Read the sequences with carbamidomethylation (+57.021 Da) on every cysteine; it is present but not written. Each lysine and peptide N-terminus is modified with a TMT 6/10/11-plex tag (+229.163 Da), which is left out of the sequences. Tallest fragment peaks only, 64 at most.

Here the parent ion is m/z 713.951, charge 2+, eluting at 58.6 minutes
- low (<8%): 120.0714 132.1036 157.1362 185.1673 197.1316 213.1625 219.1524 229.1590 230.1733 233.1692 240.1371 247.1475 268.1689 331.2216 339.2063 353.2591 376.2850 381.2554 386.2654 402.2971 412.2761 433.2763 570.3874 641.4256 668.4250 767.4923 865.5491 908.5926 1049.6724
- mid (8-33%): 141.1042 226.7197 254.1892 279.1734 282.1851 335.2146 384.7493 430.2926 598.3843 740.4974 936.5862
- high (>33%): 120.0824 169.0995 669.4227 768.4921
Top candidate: TVPAAVPAIVFL
Confidence: fairly high, 90%
Molecular formula: C67[13C]4H116N13[15N]O16
Theoretical neutral mass: 1425.8798 Da
Explained intensity: 87%
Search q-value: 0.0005
Cleavage: one end was not made by the enzyme
Order not shown by the fragments: P3-A4
Peaks accounted for:
F immonium 120.08
y1+ 132.10
internal PA-CO 141.10
internal PA 169.10
internal IV-CO 185.17
internal VP 197.13
internal IV 213.16
internal VF-CO 219.15
whole tag 230.17
internal PAA 240.14
internal VF 247.15
internal VPA 268.17
y2+ 279.17
internal PAI 282.19
b1+ 331.22
internal VPAA 339.21
internal VPAI 381.26
a2+ 402.30
b2+ 430.29
a4+ 570.39
b4+ 598.38
a5+ 641.43
b5+ 669.42
a6+ 740.50
b6+ 768.49
b7+ 865.55
a8+ 908.59
b8+ 936.59
b9+ 1049.67

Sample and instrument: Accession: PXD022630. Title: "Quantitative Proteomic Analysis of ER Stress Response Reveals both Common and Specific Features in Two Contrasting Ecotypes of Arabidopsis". Origin (species): Arabidopsis thaliana. Experimental condition: material: whole seedlings. The sample was digested using trypsin. Instrument = Q Exactive; fragmentation = HCD.